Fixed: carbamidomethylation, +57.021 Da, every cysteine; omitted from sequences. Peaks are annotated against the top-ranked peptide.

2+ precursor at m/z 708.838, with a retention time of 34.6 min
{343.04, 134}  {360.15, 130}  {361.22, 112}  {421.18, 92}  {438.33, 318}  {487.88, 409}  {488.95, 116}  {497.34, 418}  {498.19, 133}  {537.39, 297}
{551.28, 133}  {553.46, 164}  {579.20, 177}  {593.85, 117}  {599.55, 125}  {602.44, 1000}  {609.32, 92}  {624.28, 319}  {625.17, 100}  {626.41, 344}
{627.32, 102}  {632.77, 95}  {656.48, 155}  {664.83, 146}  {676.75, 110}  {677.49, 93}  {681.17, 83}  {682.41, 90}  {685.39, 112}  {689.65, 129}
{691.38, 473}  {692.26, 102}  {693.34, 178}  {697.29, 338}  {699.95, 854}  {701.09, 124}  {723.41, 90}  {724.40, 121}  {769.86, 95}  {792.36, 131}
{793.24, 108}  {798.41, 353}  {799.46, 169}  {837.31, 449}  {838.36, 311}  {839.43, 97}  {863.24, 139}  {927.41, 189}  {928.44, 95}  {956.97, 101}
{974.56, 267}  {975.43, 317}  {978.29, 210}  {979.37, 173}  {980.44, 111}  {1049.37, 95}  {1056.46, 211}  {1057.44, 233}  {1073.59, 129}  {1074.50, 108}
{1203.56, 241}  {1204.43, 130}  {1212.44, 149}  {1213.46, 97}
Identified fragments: 360.15 [y(3)+], 361.22 [b(3)+], 497.34 [y(4)+], 498.19 [y(4)+ 13C], 602.44 [y(10)++], 609.32 [y(5)-NH3+], 626.41 [y(5)+], 627.32 [y(5)+ 13C], 697.29 [y(6)+], 699.95 [p-H2O++], 798.41 [y(7)+], 799.46 [y(7)+ 13C], 927.41 [y(8)+], 928.44 [y(8)+ 13C], 1056.46 [y(9)+], 1057.44 [b(9)+], 1203.56 [y(10)+], 1204.43 [y(10)+ 13C]
Proposed sequence: NVFEETAEHANR (confidence 99%)
Chemical formula: C59H89N19O22; Intensity explained: 40%; Bonds covered: 8 of 11; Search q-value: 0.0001; Measured neutral mass: 1415.661 Da

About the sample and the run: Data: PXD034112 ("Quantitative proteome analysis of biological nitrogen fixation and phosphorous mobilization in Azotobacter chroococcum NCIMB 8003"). Sample details: organism: Azotobacter chroococcum; strain: NCIMB 8003; material: cells. The digestion used trypsin. The spectra come from Orbitrap Fusion, and fragmentation was by CID. The fragment scans are low resolution (about ±0.5 m/z).